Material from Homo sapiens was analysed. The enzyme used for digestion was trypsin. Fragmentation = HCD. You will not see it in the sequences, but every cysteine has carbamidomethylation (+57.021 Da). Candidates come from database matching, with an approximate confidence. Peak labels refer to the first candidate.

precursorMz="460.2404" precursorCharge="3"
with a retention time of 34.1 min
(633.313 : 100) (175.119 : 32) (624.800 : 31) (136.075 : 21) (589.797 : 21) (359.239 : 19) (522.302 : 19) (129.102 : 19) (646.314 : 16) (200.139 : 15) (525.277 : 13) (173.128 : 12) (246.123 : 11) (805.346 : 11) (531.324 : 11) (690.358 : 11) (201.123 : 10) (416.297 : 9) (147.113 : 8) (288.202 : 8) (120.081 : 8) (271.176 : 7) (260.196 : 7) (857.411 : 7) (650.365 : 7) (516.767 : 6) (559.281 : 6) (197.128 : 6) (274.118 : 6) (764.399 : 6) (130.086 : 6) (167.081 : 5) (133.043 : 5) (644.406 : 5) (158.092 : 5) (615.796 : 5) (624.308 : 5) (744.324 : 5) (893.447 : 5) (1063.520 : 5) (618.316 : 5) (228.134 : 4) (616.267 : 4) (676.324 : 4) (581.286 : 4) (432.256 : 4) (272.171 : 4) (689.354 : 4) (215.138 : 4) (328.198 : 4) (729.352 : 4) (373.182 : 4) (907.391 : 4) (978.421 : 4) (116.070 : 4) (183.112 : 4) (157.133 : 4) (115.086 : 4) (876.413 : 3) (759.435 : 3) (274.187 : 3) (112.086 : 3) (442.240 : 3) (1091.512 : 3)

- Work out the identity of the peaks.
  y1 (175.119) | y2 (288.202) | y3 (359.239) | y4 (522.302) | y5 (650.365) | y6 (764.399) | y7 (893.447) | y8++ (525.277) | y9++ (589.797) | y10++ (633.313) | b2 (201.123) | b6 (729.352) | b7 (857.411) | b9 (1091.512) | y1-NH3 (158.092) | y2-NH3 (271.176) | y7-NH3 (876.413) | y8-NH3++ (516.767) | y9-NH3++ (581.286) | y10-H2O++ (624.308) | y10-NH3++ (624.800) | b2-H2O (183.112) | a2 (173.128) | a9 (1063.520) | internal SER (373.182) | R-NH3 immonium (112.086) | Y immonium (136.075)

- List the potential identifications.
  LSERENQYALR
Certainty: very high, 99%

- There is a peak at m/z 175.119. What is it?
  The signal at m/z 175.119 is annotated y1: the last residue (R), charge 1+.

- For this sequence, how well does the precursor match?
  The deviation from the calculated m/z of 460.2406 is -0.5 ppm.